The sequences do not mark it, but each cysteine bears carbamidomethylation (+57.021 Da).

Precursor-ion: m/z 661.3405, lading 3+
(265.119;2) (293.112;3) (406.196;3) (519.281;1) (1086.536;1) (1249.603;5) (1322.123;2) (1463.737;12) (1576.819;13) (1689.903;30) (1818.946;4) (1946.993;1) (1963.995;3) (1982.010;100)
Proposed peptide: YELIK(hib)YDVEKDEPVR
Reliability: 0.40
Other candidates: anything else, probability 0.60
Precursor neutral mass: 1981.000 Da
Marked peaks: 265.119 -> a2 | 293.112 -> b2 | 406.196 -> b3 | 519.281 -> b4 | 1086.536 -> y9 | 1249.603 -> y10 | 1463.737 -> y11 | 1576.819 -> y12 | 1689.903 -> y13 | 1818.946 -> y14 | 1982.010 -> p

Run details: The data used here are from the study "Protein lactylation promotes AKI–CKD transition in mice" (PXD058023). Origin (species): Mus musculus. The sample: material: kidney. The digesting enzyme was trypsin. What were the spectra measured on? timsTOF Pro. Fragment peaks have been charge-reduced to 1+ wherever their charge could be determined.